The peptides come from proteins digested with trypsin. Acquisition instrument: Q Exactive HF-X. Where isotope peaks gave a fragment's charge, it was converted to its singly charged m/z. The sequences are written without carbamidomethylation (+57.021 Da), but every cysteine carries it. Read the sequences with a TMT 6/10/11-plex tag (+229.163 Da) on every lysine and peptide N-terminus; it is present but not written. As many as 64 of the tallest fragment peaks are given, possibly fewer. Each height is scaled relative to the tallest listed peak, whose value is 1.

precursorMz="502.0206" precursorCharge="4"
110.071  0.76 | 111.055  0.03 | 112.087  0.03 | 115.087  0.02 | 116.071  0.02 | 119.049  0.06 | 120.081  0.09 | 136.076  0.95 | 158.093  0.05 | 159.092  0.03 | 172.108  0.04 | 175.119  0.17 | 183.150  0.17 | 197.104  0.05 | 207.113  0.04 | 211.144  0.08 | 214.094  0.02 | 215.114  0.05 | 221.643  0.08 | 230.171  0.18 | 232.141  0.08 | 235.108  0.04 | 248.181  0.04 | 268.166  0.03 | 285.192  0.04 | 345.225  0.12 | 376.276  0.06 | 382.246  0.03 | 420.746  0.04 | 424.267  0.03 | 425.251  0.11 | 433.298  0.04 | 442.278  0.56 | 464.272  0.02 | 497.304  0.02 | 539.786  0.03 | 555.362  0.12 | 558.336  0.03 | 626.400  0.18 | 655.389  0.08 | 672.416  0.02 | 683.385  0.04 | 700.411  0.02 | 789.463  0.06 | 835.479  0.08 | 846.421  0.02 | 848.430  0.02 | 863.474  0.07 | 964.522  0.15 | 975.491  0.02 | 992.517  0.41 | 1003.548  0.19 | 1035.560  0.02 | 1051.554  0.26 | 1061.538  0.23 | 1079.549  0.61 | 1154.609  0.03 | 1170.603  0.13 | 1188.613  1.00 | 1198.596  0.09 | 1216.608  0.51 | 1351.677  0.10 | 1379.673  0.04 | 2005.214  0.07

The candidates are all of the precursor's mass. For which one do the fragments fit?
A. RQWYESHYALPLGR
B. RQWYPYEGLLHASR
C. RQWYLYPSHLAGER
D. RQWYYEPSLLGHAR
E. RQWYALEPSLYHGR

A, i.e. RQWYESHYALPLGR. Series b and y, matched ions: 14 for A, 3 for B, 3 for C, 3 for D and 4 for E.

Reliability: secure
Fragment matches:
110.071: immonium H
112.087: immonium R-NH3
136.076: immonium Y
158.093: y1-NH3
159.092: immonium W
175.119: y1
183.150: int LP-CO
207.113: int YA-CO
211.144: int LP
215.114: y2-NH3
221.643: y4^2
230.171: cleaved tag
232.141: y2
235.108: int YA
268.166: int PLG
345.225: y3
424.267: y4-H2O
425.251: y4-NH3
442.278: y4
497.304: b2-NH3
555.362: y5
626.400: y6
672.416: a3
683.385: b3-NH3
700.411: b3
789.463: y7
835.479: a4
863.474: b4
964.522: a5
975.491: b5-NH3
992.517: b5
1051.554: a6
1061.538: b6-H2O
1079.549: b6
1188.613: a7
1198.596: b7-H2O
1216.608: b7
1351.677: a8
1379.673: b8